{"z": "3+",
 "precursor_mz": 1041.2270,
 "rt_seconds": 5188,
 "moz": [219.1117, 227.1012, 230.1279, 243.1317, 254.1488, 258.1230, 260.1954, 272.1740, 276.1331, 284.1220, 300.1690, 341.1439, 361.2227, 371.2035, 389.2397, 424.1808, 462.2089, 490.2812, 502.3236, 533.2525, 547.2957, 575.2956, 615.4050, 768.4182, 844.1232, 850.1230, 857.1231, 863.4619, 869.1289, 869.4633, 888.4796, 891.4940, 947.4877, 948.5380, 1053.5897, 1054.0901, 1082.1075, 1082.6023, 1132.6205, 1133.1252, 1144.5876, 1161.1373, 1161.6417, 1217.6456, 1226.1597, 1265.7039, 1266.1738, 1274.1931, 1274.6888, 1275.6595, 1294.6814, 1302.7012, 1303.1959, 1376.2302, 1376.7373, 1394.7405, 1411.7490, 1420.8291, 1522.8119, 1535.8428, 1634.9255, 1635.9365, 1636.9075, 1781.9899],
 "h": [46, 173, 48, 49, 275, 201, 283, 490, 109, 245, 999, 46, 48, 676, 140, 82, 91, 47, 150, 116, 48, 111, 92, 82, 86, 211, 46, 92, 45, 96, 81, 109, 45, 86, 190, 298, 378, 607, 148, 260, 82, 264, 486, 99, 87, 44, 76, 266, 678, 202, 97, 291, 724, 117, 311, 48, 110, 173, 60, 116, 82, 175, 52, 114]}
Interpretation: IWAFGPEGTGPNLFVDTTK[Trimethyl]GVNYLLEIK [0.80]; or something unlisted [0.20]
Identified fragments:
  260.1954 y2
  389.2397 y3
  502.3236 y4
  615.4050 y5
  1420.8291 y12
  1535.8428 y13
  1634.9255 y14
  1781.9899 y15
  891.4940 y15^2+
  1053.5897 y18^2+
  1082.1075 y19^2+
  1132.6205 y20^2+
  1161.1373 y21^2+
  1274.1931 y23^2+
  1302.7012 y24^2+
  1376.2302 y25^2+
  1411.7490 y26^2+
  300.1690 b2
  371.2035 b3
  575.2956 b5
  272.1740 a2
  219.1117 int. AF
  227.1012 int. PE
  230.1279 int. WA-CO
  243.1317 int. LE
  258.1230 int. WA
  276.1331 int. AFG
  284.1220 int. GPE
  341.1439 int. GPEG
  462.2089 int. WAFG
  1054.0901 y18^2+ 13C
  1082.6023 y19^2+ 13C
  1133.1252 y20^2+ 13C
  1161.6417 y21^2+ 13C
  1274.6888 y23^2+ 13C
  1303.1959 y24^2+ 13C
  1376.7373 y25^2+ 13C

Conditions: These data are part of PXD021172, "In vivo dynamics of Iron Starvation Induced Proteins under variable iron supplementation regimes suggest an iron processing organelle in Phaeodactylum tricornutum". Biological source: Phaeodactylum tricornutum. Experimental condition: material: cells. The enzyme used for digestion was trypsin. Which instrument? Q Exactive Plus.